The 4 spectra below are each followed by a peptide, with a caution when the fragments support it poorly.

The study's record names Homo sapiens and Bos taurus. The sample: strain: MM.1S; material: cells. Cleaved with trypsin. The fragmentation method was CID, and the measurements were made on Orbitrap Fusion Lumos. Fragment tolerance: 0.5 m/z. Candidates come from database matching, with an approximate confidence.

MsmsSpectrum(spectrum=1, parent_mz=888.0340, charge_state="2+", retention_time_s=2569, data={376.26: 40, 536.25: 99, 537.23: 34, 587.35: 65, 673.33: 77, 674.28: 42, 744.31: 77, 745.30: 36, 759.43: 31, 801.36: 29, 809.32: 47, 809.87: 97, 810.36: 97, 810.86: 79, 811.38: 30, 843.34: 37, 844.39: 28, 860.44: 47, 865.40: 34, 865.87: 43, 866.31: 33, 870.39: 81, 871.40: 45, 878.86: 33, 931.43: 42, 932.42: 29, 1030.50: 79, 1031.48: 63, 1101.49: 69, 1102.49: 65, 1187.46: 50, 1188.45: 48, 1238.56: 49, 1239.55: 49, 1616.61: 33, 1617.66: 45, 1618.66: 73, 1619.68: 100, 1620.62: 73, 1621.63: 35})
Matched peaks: y1 +K[+229.1629] (376.26); y2 +C[+57.0215] (536.25); y3 +H (673.33); y4 +A (744.31); y5 +V (843.34); y9 (1187.46); b1 +[+229.1629]-K[+229.1629] (587.35); b3 +TA (759.43); b4 +T (860.44); b5 +A (931.43); b6 +V (1030.50); b7 +A (1101.49); b8 +H (1238.56); parent-H2O++ (878.86); y2 13C (537.23); y3 13C (674.28); y4 13C (745.30); b5 13C (932.42); b6 13C (1031.48)
Rank 1: [+229.1629]-K[+229.1629]TATAVAHC[+57.0215]K[+229.1629] picked at isotope +1, 99%
Formula: C69[13C]12H139N18[15N]3O20S

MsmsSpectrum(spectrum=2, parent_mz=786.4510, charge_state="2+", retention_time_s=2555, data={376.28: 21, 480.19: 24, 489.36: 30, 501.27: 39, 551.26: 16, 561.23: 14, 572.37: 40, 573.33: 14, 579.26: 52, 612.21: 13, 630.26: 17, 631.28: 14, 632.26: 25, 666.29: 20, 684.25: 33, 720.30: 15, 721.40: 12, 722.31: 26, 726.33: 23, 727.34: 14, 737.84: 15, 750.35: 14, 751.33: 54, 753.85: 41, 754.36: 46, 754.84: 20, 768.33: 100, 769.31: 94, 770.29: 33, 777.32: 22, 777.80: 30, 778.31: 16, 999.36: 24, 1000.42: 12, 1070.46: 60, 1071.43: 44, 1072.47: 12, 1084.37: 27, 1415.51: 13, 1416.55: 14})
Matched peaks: y1 +K[+229.1629] (376.28); y3 +PV (572.37); y8 (1070.46); b2 +[+229.1629]-RD (501.27); b7 (999.36); b5-H2O (751.33); parent-NH3++ (777.80); y3 13C (573.33); b7 13C (1000.42); y8 13C (1071.43)
Rank 1: [+229.1629]-RDPGNTEPVK[+229.1629] picked at isotope +1, 30%

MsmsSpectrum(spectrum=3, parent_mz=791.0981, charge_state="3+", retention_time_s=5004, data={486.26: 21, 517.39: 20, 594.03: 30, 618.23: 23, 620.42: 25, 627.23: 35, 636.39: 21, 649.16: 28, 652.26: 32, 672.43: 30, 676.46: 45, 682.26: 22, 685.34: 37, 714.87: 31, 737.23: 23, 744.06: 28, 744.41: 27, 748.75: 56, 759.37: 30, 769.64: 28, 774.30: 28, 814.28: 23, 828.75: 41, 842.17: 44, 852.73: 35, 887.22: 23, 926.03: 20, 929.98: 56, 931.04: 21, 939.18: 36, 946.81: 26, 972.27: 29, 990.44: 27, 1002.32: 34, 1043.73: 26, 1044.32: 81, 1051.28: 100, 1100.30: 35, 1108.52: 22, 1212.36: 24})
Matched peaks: y7 (842.17); y11++ (649.16); y12++ +A (685.34); y15++ +SAT (814.28); b4 (672.43); b8 (1002.32); b10++ +AL (594.03); b17++ (990.44)
Rank 1: [+229.1629]-LQNSASATALVSRTGRHSER picked at isotope +1, 75%

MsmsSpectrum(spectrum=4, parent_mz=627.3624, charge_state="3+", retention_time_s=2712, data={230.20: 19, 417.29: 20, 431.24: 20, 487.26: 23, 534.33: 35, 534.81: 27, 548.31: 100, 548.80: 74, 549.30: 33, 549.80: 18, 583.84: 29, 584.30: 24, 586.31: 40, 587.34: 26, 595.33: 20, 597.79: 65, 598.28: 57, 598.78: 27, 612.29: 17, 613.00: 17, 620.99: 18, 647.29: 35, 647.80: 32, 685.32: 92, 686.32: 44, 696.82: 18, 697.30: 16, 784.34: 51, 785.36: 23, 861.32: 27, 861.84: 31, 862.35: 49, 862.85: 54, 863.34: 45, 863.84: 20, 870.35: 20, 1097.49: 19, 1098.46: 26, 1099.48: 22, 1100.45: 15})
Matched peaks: y5 (487.26); y6 +V (586.31); y7 +V (685.32); y8 +V (784.34); b3 +[+229.1629]-K[+229.1629]NC[+57.0215] (861.32); b3++ (431.24); b5++ +PH (548.31); b6++ +V (597.79); b7++ +V (647.80); b8++ +V (696.82); parent-H2O+++ (620.99); y7 13C (686.32); y8 13C (785.36)
Rank 1: [+229.1629]-K[+229.1629]NC[+57.0215]PHVVVGTPGR picked at isotope +1, 99%
Formula: C76[13C]8H141N23[15N]2O21S